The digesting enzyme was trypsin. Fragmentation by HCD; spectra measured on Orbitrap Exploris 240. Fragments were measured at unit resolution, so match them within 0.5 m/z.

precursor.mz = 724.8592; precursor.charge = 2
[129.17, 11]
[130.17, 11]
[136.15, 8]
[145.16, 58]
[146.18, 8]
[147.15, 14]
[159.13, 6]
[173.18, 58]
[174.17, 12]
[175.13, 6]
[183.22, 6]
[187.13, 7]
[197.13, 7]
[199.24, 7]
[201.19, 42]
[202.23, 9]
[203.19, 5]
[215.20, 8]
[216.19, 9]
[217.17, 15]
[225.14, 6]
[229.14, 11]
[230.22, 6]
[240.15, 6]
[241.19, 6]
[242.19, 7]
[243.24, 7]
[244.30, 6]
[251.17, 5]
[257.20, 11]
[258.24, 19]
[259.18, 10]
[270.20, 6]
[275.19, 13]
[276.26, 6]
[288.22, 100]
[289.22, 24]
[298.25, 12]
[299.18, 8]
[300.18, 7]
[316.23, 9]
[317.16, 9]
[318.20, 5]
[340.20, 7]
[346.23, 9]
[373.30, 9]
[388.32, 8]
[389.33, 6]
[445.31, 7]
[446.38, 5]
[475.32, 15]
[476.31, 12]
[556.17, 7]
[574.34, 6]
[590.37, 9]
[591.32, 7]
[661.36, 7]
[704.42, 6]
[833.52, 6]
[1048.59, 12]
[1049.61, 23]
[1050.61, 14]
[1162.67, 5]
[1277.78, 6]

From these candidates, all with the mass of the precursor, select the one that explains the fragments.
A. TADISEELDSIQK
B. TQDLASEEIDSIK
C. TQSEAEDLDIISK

Answer A: TADISEELDSIQK. The counts of b and y ions that match are 8 for A, 4 for B and 4 for C.

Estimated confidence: secure
Peaks accounted for:
b3: 288.22
b2: 173.18
a2: 145.16
y2-NH3: 258.24
y4: 475.32
y1: 147.15
y2: 275.19
y9: 1048.59
y2-H2O: 257.20
y1-NH3: 130.17
y1-H2O: 129.17
y5: 590.37
a4: 373.30
y3: 388.32
b3-H2O: 270.20